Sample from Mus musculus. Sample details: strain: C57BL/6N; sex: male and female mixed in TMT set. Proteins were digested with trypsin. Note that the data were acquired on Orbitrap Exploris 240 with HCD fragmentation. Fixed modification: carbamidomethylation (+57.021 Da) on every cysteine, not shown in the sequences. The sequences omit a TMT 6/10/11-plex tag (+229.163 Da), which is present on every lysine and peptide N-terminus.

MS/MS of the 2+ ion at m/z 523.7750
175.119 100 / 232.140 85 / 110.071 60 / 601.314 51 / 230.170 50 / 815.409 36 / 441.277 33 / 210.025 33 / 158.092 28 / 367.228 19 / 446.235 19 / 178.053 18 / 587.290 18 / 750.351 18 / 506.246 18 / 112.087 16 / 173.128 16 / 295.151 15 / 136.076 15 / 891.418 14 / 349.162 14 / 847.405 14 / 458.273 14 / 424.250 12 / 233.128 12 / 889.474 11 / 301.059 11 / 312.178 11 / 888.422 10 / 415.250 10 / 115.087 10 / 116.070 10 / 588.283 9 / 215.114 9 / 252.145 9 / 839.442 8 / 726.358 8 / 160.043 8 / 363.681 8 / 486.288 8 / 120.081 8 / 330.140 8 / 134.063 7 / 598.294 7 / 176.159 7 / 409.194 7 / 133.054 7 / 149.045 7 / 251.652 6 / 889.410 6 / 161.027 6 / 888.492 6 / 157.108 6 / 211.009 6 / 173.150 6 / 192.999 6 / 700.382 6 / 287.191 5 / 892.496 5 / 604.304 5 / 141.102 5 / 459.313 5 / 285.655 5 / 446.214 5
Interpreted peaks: 175.119 -> y1; 232.140 -> y2; 446.235 -> y4; 287.191 -> b1; 415.250 -> b3; 486.288 -> b4; 601.314 -> b5; 700.382 -> b6; 815.409 -> b7; 157.108 -> y1-18; 158.092 -> y1-17; 215.114 -> y2-17; 330.140 -> y3-17; 112.087 -> Imm-R-17; 230.170 -> intact tag
Sequence: GGAADVDGR (prob. 0.99)
Modified residues: only the fixed ones; Formula: C39[13C]4H72N13[15N]O16; Calculated monoisotopic mass: 1045.5355 Da; Bonds covered: 7 of 8; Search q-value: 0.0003; Source protein: Afadin (Afdn, Q9QZQ1); Measured neutral mass: 1045.535 Da; Order not fixed by the main ion series: G2-A3